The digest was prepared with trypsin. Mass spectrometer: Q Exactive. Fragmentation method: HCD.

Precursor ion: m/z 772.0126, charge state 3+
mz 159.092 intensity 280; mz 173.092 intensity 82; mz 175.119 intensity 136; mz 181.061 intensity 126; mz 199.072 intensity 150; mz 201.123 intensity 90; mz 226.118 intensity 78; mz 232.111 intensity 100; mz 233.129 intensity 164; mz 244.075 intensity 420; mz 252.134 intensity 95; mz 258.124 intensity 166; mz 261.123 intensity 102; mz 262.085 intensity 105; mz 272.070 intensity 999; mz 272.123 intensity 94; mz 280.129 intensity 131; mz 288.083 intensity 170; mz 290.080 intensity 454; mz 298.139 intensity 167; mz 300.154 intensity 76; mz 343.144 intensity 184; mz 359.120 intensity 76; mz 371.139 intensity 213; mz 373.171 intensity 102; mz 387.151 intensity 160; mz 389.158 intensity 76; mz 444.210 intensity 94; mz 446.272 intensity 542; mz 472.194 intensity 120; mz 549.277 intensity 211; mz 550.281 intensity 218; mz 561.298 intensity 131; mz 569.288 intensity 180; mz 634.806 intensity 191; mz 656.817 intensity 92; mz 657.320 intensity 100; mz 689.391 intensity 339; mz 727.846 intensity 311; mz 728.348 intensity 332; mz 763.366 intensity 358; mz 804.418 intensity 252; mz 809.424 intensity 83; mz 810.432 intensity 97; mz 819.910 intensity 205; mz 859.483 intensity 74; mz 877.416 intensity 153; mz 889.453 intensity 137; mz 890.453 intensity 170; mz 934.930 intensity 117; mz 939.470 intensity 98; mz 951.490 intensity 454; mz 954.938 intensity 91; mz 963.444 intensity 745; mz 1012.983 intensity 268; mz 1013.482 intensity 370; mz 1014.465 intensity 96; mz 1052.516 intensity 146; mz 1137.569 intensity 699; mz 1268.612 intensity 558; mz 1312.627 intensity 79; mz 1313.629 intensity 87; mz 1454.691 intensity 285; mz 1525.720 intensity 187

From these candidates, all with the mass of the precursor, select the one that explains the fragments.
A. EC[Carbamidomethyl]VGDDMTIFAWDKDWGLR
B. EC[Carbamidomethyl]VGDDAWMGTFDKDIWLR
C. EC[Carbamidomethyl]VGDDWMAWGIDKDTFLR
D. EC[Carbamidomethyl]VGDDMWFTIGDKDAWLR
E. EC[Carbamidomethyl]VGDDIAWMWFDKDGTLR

E.

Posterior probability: 99%
Ion assignments:
immonium W 159.092
y1 175.119
int AW 258.124
a2 262.085
b2-H2O 272.070
int VGD 272.123
int GDD 288.083
b2 290.080
int DIA 300.154
b3-H2O 371.139
int VGDD 387.151
y4 446.272
y5 561.298
y9++ 569.288
y10++ 634.806
y6 689.391
y11++ 727.846
y11++ iso1 728.348
y12++ 763.366
y7 804.418
y13++ 819.910
y14++ 877.416
y15++ 934.930
y8 951.490
y16-NH3++ 954.938
y16++ 963.444
y17++ 1012.983
y17++ iso1 1013.482
y9 1137.569
y10 1268.612
y11 1454.691
y12 1525.720